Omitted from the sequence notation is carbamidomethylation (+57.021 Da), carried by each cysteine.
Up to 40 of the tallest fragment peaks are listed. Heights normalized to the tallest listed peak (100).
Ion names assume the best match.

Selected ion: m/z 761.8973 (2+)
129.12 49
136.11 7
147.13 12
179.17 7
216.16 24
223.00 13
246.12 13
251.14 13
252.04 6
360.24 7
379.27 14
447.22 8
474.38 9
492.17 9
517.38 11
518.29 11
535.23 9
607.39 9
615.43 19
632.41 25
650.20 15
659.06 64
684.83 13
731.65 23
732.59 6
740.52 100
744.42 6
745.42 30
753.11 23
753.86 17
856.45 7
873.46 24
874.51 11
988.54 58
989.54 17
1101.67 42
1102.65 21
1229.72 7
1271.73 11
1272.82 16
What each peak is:
- y1 +K, 147.13
- y2 +V, 246.12
- y3 +N, 360.24
- y4 +S, 447.22
- y7 +INA, 745.42
- y8 +Q, 873.46
- y9 +D, 988.54
- y10 +L, 1101.67
- y11 +K, 1229.72
- y11(2+), 615.43
- y12(2+) +S, 659.06
- b4, 535.23
- b5 +D, 650.20
- y1-H2O, 129.12
- y8-NH3, 856.45
- b4-H2O, 517.38
- a1, 179.17
- y5 or b4-NH3, 518.29
- y6 or b5-H2O, 632.41
- prec-H2O(2+), 753.11
- immonium Y, 136.11
- y8 isotope, 874.51
- y9 isotope, 989.54
- y10 isotope, 1102.65
Peptide: [Carbamyl]-YSKLDQINASNVK - 0.85; or other - 0.15
Modified residues: carbamylation on the N-terminus | Elemental formula: C65H107N19O23 | Error: +0.9 ppm | Intensity explained: 63% | Residues the ladder does not order: I7-A9

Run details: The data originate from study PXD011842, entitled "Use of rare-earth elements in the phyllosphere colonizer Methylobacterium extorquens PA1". Sample source (organism): Methylorubrum extorquens PA1. Sample conditions: strain: PA1; material: bacterial cells; setting: in planta (Arabidopsis thaliana phyllosphere). Protease used: trypsin. Data were collected with HCD fragmentation on Orbitrap Fusion. Fragments were measured at unit resolution, so match them within 0.5 m/z.